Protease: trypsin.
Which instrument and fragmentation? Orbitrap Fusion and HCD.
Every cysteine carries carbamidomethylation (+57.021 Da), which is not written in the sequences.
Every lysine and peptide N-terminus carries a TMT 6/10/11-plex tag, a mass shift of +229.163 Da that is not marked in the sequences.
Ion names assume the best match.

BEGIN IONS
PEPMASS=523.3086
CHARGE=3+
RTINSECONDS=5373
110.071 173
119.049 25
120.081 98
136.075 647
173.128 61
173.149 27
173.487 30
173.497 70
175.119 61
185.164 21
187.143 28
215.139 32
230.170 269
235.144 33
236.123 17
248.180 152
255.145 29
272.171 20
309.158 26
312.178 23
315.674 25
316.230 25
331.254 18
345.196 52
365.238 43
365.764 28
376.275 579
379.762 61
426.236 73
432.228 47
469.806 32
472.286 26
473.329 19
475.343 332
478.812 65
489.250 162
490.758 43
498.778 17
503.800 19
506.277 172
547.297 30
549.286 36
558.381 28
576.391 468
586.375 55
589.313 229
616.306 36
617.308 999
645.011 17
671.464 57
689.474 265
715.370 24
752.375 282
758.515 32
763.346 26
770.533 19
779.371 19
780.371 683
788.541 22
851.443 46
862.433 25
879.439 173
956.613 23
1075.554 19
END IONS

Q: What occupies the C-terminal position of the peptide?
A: Lysine (K)

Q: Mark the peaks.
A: y1 376.275, y2 475.343, y3 576.391, y4 689.474, y5 788.541, b1 345.196, b2 432.228, b3 489.250, b4 617.308, b5 780.371, b6 879.439, y3-18 558.381, y4-18 671.464, y5-18 770.533, b5-17 763.346, b8-18 1075.554, a4 589.313, a5 752.375, a6 851.443, int LT-28 187.143, int LT 215.139, Imm-Y 136.075, cleaved tag 230.170

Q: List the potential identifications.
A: DSGQYVLTVK, confident, 99%

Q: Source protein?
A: Titin (A0A480SN35), residues 20631 to 20640; number of other genes with the same peptide: 18.